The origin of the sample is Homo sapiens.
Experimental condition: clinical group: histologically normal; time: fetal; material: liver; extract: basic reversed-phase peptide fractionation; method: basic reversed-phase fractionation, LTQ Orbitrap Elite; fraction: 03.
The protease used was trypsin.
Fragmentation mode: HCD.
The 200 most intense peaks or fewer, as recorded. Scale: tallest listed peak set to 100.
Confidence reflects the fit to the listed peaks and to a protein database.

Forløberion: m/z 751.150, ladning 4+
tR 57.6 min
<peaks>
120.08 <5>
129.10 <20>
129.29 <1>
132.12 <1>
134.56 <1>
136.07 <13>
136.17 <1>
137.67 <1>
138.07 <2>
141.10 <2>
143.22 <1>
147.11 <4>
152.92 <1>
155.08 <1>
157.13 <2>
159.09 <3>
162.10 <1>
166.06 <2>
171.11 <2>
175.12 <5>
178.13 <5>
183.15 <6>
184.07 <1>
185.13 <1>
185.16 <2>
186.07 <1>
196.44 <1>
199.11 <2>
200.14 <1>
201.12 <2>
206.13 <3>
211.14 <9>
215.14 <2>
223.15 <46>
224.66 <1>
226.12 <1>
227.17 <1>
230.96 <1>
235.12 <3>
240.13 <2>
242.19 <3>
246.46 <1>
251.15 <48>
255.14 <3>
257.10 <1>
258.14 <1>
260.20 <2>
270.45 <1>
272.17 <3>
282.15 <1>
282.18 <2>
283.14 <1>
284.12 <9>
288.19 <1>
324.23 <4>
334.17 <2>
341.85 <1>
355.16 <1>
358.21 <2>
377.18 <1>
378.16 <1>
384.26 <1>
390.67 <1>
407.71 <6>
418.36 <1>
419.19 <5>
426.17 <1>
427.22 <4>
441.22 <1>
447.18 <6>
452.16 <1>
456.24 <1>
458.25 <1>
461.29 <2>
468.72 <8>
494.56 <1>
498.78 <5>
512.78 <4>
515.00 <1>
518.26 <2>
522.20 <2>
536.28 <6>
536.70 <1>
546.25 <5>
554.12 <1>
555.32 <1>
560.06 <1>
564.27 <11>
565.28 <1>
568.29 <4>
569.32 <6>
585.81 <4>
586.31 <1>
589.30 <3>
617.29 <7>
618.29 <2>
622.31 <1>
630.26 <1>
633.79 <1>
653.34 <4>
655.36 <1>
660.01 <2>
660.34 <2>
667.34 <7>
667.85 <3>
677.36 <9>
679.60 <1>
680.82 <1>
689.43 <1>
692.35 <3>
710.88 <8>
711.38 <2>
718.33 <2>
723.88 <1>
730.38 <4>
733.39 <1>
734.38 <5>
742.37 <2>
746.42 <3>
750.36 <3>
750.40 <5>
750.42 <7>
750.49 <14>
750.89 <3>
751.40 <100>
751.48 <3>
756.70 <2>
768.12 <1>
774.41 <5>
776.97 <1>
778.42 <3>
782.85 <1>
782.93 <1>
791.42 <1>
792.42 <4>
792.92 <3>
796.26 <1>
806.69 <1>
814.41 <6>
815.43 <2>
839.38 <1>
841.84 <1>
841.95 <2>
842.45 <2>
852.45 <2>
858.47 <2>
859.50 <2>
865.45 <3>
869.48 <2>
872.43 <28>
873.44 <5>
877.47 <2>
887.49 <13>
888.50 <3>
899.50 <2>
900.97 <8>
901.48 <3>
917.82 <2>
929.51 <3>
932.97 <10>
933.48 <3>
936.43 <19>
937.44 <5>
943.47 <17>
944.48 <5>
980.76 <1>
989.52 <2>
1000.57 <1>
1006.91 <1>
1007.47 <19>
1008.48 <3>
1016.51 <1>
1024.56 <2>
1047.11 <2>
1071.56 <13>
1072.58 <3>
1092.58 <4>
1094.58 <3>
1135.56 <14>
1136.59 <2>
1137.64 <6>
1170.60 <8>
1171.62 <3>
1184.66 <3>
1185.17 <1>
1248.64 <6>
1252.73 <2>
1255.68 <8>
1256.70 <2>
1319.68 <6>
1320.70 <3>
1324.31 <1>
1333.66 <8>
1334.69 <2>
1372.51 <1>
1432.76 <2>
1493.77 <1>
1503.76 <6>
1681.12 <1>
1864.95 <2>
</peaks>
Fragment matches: 120.08 is imm F, 136.07 is imm Y, 157.13 is int AI-CO, 159.09 is imm W, 171.11 is int VA, 175.12 is y1, 183.15 is int LP-CO, 185.13 is int AI, 199.11 is int PT, 200.14 is int KA, 211.14 is int LP, 215.14 is int TL, 223.15 is a2, 227.17 is int II, 235.12 is int HP, 242.19 is int IK, 251.15 is b2, 255.14 is y2-NH3, 272.17 is y2, 282.18 is int IPA, 284.12 is int PAD, 324.23 is int PII, 334.17 is int YVA, 378.16 is int DYV, 384.26 is int AIKA, 407.71 is b7 2+, 427.22 is int PTLD, 441.22 is y3-NH3, 447.18 is int PADY, 456.24 is b8 2+, 458.25 is y3, 461.29 is int HPII, 468.72 is y7 2+, 512.78 is b9 2+, 546.25 is int PADYV, 564.27 is int PTLDH, 565.28 is int PTLDH M+1, 568.29 is y9 2+, 569.32 is b10 2+, 617.29 is int PADYVA, 618.29 is int PADYVA M+1, 622.31 is y16 3+, 660.01 is y17 3+, 660.34 is y17 3+ M+1, 677.36 is b6, 692.35 is y5, 710.88 is b13 2+, 711.38 is b13 2+ M+1, 791.42 is y13 2+, 792.42 is b14 2+, 792.92 is b14 2+ M+1, 814.41 is b7, 839.38 is y6, 841.95 is b15 2+, 842.45 is b15 2+ M+1, 872.43 is y7-CH4SO, 873.44 is y7-CH4SO M+1, 877.47 is b16 2+, 900.97 is y16-CH4SO 2+, 917.82 is y24 3+, 932.97 is y16 2+, 936.43 is y7, 937.44 is y7 M+1, 943.47 is y8-CH4SO, 944.48 is y8-CH4SO M+1, 989.52 is y17 2+, 1007.47 is y8, 1024.56 is b9, 1071.56 is y9-CH4SO, 1094.58 is y19 2+, 1135.56 is y9, 1137.64 is b10, 1184.66 is y10-CH4SO, 1248.64 is y10, 1255.68 is y11-CH4SO, 1319.68 is y11, 1432.76 is y25 2+, 1864.95 is y16
Interpretation: HLPTLDHPIIPADYVAIKAPM[+15.9949]FSWPR, 0.98
PTMs: oxidation on M21
Formula: C142H213N35O35S
Backbone bonds with an ion: 19 of 25
Precursor neutral mass: 3000.571 Da
Stretches of unproven order: P3-D6, P11-D13, F22-S23